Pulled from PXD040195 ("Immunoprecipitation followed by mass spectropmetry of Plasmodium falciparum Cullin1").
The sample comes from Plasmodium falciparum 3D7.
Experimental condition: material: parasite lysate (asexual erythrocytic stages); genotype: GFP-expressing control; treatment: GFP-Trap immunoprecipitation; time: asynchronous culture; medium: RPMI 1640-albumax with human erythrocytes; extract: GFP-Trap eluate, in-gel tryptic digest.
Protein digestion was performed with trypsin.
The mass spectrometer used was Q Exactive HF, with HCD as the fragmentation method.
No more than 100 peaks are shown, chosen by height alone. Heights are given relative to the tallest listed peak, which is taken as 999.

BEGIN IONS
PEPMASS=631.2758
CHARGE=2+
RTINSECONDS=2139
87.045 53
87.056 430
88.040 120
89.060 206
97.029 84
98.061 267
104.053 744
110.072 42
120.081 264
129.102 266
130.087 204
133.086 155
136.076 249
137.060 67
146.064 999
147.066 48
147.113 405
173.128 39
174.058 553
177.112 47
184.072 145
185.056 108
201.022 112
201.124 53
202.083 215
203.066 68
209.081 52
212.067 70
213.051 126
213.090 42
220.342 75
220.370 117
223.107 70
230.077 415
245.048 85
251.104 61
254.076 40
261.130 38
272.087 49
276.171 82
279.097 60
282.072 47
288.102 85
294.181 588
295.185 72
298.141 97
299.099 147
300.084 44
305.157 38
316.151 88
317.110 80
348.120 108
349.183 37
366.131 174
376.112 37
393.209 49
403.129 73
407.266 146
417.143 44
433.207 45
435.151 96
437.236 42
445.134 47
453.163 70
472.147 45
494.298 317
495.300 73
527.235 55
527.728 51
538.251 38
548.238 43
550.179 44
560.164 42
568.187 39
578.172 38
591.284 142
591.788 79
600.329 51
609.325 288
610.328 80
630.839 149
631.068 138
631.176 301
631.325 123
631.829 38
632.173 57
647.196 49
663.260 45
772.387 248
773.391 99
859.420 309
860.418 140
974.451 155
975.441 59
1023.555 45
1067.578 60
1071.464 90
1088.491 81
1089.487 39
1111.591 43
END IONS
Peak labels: 147.11: y1+; 294.18: y2+; 407.27: y3+; 494.30: y4+; 609.33: y5+; 772.39: y6+; 859.42: y7+; 974.45: y8+; 1088.49: y9+; 174.06: b1+; 288.10: b2+; 403.13: b3+; 129.10: y1-H2O+; 130.09: y1-NH3+; 276.17: y2-H2O+; 1071.46: y9-NH3+; 472.15: b4-H2O+; 146.06: a1+; 173.13: int SL-CO; 185.06: int DS-H2O; 201.12: int SL; 202.08: int ND-CO; 203.07: int DS; 223.11: int SY-CO; 230.08: int ND; 251.10: int SY; 279.10: int YD; 298.14: int DSL-H2O; 299.10: int NDS-H2O; 316.15: int DSL; 317.11: int NDS; 348.12: int DSY-H2O; 366.13: int DSY; 453.16: int SYDS; 87.06: imm N; 88.04: imm D; 104.05: imm M; 120.08: imm F; 136.08: imm Y; 147.07: a1+ 13C; 295.19: y2+ 13C; 495.30: y4+ 13C; 610.33: y5+ 13C; 773.39: y6+ 13C; 860.42: y7+ 13C; 1089.49: y9+ 13C
Rank 1: [Acetyl]-MNDSYDSLFK
Confidence: 99%
PTMs: acetylation on the N-terminus
Molecular formula: C55H80N12O20S
Calculated monoisotopic mass: 1260.5333 Da
Backbone bonds with an ion: 9 of 9
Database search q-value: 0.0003
Protein: Ras-related protein Rab-1B (PF3D7_0512600, A0A5K1K8H7)
Species: Plasmodium falciparum
Precursor neutral mass: 1260.537 Da